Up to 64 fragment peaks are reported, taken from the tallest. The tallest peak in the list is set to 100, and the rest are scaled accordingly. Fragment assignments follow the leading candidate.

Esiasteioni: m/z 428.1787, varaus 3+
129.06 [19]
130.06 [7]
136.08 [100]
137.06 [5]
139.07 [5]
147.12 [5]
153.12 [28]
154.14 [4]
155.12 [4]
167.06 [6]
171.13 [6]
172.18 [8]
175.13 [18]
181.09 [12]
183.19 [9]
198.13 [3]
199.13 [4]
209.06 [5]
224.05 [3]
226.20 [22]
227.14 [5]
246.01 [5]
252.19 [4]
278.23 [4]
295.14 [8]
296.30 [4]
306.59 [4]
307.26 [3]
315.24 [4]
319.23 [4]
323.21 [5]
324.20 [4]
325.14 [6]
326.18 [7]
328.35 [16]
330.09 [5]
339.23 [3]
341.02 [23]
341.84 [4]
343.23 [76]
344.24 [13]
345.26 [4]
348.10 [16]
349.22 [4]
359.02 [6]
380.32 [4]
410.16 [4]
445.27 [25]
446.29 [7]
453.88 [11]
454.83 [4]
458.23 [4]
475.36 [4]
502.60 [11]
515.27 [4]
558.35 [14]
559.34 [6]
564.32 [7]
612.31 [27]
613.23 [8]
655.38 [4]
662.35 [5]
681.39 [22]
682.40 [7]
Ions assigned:
172.18	y3++
175.13	y1+
181.09	b2-H3PO4+
278.23	b3-H3PO4+
343.23	y3+
348.10	a3+
445.27	y8-H2O++
458.23	y4+
502.60	y9++ or y10-H3PO4++
515.27	y5+
612.31	y6+
613.23	y6+ 13C
681.39	y7-H3PO4+
682.40	y7-H3PO4+ 13C
Shortlist: {"T(ph)PPKS(ph)PGDPAR": 0.99}
Modified residues: phosphorylation on T1 and phosphorylation on S5; Molecular formula: C48H81N15O22P2; Calculated monoisotopic mass: 1281.5156 Da; Precursor error: -1.0 ppm; Intensity explained: 35%; Taxon: Mus musculus; Observed mass: 1281.514 Da; Stretches of unproven order: T1-S5, P9-A10

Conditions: The sample comes from Mus musculus. Note that the instrument was Orbitrap Fusion Lumos. Fragments were measured at unit resolution, so match them within 0.5 m/z.